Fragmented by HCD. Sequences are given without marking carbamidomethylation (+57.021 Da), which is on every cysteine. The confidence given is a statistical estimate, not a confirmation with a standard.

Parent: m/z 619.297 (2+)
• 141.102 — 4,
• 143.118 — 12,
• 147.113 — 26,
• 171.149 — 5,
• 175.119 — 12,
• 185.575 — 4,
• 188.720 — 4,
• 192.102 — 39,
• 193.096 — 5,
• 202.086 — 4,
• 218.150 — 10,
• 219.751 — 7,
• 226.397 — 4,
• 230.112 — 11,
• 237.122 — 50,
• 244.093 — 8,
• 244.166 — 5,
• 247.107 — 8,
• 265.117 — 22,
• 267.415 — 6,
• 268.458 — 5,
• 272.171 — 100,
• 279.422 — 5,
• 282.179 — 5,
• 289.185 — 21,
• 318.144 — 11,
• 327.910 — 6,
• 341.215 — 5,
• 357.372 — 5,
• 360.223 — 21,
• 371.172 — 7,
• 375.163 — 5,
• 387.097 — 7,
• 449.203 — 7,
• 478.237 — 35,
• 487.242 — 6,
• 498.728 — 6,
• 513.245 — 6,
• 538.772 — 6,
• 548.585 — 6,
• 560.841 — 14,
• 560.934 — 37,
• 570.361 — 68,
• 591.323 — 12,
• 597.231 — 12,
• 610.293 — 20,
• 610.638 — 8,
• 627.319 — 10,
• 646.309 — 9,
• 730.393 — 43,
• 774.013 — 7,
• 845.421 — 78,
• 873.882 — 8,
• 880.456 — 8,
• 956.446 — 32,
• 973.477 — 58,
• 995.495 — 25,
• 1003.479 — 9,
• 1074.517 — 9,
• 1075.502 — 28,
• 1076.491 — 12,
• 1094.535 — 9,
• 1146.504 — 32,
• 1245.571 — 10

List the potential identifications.
YTQDCPLAAAK
Match probability: 99%
Could also be: none

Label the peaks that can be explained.
845.421 [y8], 570.361 [y6], 973.477 [y9], 237.122 [a2], 730.393 [y7], 478.237 [y9-18^2+], 956.446 [y9-17], 147.113 [y1], 265.117 [b2], 360.223 [y4], 289.185 [y3], 610.293 [precursor-18^2+], 230.112 [int(TQ)], 218.150 [y2], 1074.517 [y10], 244.093 [int(QD)], 247.107 [b2-18], 371.172 [int(CPL)], 487.242 [y9^2+], 375.163 [b3-18], 282.179 [int(PLA)]

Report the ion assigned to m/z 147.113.
The peak at m/z 147.113 is assigned to y1, which represents the last residue (K), charge 1+.

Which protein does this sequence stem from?
Alanine--tRNA ligase, cytoplasmic (AARS1, P49588), residues 667 to 677.

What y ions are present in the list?
y1, y2, y3, y4, y6, y7, y8, y9 and y10.

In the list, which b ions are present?
b2.